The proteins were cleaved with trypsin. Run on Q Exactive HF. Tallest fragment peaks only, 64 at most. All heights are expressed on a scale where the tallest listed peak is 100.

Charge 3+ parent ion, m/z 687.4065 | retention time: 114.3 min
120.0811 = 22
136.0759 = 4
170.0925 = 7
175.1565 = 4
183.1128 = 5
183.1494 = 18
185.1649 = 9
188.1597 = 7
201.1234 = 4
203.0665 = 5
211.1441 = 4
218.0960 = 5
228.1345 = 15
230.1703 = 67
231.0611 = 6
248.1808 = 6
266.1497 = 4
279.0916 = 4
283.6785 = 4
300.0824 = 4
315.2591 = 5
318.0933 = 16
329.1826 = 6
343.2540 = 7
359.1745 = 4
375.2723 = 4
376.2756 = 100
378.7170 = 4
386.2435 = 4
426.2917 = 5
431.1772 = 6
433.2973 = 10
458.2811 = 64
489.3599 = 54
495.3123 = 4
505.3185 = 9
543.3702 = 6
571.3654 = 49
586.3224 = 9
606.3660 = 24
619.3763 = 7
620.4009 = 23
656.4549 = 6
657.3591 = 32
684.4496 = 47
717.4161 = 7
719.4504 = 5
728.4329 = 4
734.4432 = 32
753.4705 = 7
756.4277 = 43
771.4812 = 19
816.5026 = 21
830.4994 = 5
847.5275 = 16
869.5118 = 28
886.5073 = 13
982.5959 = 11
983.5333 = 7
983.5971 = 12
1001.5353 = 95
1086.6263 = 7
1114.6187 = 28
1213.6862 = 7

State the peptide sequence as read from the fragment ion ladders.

Given a precursor m/z of 687.4065 and a charge of 3+, the neutral mass equals 2059.198 Da.

y series | from C-terminus | start H2O + H+ (19.018):
y1 376.2756: +357.2578 = K(+229.16)
y2 489.3599: +113.0843 = L/I
y3 620.4009: +131.0410 = M
y4 734.4432: +114.0423 = N
y5 847.5275: +113.0843 = L/I
End of the y ladder to MH+: 1212.68 = an unassigned stretch

With a proton (1.007) as the starting point, the b ladder from the N-terminus reads:
b1 343.2540: +342.2467 = L/I with the terminal +229.16
b2 458.2811: +115.0271 = D
b3 571.3654: +113.0843 = L/I
b4 684.4496: +113.0842 = L/I
b5 771.4812: +87.0316 = S
b6 886.5073: +115.0261 = a mass that would fit D
b7 1001.5353: +115.0280 = D
b8 1114.6187: +113.0834 = L/I
b9 1213.6862: +99.0675 = V

Combined: (tmt)-LDLLS[115.0261]DLVLNMLK(tmt). These steps give only the mass of each gap. L stands for leucine or isoleucine, which have the same mass.

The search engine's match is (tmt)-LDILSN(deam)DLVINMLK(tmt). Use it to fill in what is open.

N(deam) accounts for the 115.0261 gap (calc. 115.027).
Peptide mass: 2059.200 Da (calculated).

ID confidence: firm
Ions assigned: 376.2756 -> y1, 489.3599 -> y2, 620.4009 -> y3, 734.4432 -> y4, 847.5275 -> y5, 343.2540 -> b1, 458.2811 -> b2, 571.3654 -> b3, 684.4496 -> b4, 771.4812 -> b5, 886.5073 -> b6, 1001.5353 -> b7, 1114.6187 -> b8, 1213.6862 -> b9, 717.4161 -> y4-NH3, 830.4994 -> y5-NH3, 753.4705 -> b5-H2O, 983.5333 -> b7-H2O, 315.2591 -> a1, 543.3702 -> a3, 656.4549 -> a4, 1086.6263 -> a8, 183.1128 -> int(LS-H2O), 201.1234 -> int(LS), 203.0665 -> int(SN(deam)), 228.1345 -> int(IN), 231.0611 -> int(N(deam)D), 300.0824 -> int(SN(deam)D-H2O), 318.0933 -> int(SN(deam)D), 359.1745 -> int(INM), 431.1772 -> int(LSN(deam)D), 230.1703 -> whole tag